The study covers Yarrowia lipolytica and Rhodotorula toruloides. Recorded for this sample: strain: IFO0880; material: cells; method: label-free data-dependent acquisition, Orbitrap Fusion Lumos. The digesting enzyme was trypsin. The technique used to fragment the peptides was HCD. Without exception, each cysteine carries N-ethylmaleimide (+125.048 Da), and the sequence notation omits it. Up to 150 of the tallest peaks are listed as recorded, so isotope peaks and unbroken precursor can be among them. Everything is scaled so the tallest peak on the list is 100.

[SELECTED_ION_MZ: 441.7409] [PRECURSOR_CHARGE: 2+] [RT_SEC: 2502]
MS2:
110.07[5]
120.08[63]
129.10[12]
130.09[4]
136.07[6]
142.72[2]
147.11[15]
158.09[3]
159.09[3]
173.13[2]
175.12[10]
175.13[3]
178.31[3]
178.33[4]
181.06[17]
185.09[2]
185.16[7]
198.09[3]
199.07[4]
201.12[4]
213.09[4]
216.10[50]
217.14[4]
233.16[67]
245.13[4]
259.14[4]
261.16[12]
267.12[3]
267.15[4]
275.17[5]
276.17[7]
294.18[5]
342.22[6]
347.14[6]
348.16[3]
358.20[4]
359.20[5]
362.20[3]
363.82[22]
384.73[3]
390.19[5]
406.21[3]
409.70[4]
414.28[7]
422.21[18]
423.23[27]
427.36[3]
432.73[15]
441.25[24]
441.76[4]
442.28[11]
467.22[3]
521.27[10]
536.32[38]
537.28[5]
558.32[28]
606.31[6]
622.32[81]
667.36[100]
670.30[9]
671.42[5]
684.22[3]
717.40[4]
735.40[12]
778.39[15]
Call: FLTVM(ox)QK
Certainty: 0.99
Competing matches: none in contention
Chemical formula: C40H67N9O11S | Calculated monoisotopic mass: 881.4681 Da | Precursor error: -0.9 ppm | Bond coverage: 6 of 6
Labelled peaks:
622.32,y5
233.16,a2
120.08,immonium F
558.32,y5-CH4SO
422.21,y3
432.73,parent-H2O++
147.11,y1
261.16,b2
129.10,y1-H2O
735.40,y6
521.27,y4
359.20,y6-H2O++
275.17,y2
130.09,y1-NH3
358.20,y3-CH4SO
717.40,y6-H2O
348.16,TVM(ox) internal
362.20,b3
Another precursor seems to contribute: SQMLFTR, 2+, precursor 441.73. Ions: y1 175.12, b2 216.10, y2 276.17, b3 347.14, y3 423.23, y4 536.32, y5 667.36